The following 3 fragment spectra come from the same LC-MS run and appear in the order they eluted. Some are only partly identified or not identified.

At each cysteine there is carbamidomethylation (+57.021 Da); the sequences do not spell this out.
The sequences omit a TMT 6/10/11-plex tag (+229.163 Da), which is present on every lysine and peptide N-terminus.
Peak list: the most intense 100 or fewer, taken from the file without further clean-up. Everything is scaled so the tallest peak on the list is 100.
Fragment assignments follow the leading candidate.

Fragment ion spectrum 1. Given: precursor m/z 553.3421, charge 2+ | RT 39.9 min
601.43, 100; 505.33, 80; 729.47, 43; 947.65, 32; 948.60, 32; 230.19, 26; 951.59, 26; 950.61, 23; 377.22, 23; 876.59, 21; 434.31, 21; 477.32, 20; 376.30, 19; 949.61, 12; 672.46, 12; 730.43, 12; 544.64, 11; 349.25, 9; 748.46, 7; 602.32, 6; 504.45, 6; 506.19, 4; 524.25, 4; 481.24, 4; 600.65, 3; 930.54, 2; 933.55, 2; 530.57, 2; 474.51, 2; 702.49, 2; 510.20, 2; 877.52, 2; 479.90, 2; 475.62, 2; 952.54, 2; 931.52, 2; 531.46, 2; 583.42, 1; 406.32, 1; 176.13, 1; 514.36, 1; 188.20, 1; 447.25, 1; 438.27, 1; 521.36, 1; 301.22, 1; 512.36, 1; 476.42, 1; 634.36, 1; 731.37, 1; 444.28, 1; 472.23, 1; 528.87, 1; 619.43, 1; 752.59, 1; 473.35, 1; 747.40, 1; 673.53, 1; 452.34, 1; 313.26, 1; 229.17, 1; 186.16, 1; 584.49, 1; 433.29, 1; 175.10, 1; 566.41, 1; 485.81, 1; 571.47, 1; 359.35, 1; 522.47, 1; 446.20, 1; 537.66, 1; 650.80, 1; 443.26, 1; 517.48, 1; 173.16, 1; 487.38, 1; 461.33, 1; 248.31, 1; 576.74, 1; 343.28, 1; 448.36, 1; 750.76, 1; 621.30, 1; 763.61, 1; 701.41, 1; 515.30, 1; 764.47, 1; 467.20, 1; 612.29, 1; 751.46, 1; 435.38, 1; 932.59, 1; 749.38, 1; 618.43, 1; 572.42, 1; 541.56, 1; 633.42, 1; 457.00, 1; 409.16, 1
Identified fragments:
* 376.30 = y_1 +K
* 504.45 = y_3 +AG
* 601.43 = y_4 +P
* 505.33 = b_3 +AFG
* 477.32 = a_3
* 702.49 = a_6
* 544.64 = precursor-H2O(2+)
* 506.19 = b_3 M+1
Leading candidate: AFGPAGK - 0.35

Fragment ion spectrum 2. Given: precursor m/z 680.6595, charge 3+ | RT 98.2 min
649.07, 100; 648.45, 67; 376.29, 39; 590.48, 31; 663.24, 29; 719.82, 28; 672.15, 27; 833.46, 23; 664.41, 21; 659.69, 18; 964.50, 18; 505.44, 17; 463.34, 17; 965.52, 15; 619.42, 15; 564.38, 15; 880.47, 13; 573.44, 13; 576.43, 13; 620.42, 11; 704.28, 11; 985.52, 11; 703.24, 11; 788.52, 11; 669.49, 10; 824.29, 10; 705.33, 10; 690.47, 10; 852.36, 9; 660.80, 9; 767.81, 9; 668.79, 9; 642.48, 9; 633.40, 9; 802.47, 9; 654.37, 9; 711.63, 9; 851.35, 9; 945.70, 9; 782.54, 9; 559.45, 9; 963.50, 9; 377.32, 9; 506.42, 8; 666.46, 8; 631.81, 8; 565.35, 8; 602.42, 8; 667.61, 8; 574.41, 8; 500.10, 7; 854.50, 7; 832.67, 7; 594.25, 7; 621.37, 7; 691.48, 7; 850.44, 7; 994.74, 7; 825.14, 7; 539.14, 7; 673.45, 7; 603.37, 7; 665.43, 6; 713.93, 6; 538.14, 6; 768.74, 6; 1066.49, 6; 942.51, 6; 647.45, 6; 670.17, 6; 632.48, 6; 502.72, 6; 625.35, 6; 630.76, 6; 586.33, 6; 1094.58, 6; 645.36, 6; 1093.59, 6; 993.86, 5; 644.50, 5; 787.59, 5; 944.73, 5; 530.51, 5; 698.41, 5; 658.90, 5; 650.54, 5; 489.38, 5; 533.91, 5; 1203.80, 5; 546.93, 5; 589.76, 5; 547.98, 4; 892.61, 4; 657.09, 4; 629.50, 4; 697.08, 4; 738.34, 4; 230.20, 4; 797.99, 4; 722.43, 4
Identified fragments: nothing assigned
Leading candidate: unassigned

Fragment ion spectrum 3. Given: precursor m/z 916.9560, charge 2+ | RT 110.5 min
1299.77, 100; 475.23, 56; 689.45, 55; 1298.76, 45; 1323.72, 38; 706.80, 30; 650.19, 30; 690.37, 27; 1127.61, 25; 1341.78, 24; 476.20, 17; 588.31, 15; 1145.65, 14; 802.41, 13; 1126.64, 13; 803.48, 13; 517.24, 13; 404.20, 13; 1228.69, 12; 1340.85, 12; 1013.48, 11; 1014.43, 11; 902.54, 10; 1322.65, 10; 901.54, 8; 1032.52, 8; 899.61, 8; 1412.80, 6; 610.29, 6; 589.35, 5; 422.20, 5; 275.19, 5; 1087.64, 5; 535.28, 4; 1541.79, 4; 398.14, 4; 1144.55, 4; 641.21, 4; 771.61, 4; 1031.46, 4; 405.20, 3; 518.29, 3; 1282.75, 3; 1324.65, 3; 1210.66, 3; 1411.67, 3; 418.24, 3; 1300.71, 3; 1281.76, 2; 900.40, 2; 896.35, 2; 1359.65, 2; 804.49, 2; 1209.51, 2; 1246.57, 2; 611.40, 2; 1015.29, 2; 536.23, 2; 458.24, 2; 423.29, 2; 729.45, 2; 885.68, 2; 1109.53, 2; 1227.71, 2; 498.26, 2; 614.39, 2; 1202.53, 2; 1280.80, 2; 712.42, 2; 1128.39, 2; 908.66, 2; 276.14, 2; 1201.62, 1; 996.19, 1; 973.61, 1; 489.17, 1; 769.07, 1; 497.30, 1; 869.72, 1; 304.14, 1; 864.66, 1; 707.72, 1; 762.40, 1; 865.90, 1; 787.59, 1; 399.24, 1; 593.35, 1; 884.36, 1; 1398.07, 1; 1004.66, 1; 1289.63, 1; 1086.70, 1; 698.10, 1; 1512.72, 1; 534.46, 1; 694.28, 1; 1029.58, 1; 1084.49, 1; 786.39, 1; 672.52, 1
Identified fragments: nothing assigned
Leading candidate: no confident match

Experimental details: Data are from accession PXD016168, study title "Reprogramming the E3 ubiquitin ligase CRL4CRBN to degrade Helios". The sample was taken from Homo sapiens. Sample conditions: run type: fraction series; strain: Jurkat; material: cells; health: T-cell acute lymphoblastic leukemia cell line; time: 4 hours; tmt channels: vehicle (DMSO) x3, ALV1 1 µM, ALV2 1 µM; fraction: 10. Protease used: trypsin. The instrument was Orbitrap Fusion Lumos, and the fragmentation method was CID. Fragments were measured at unit resolution, so match them within 0.5 m/z.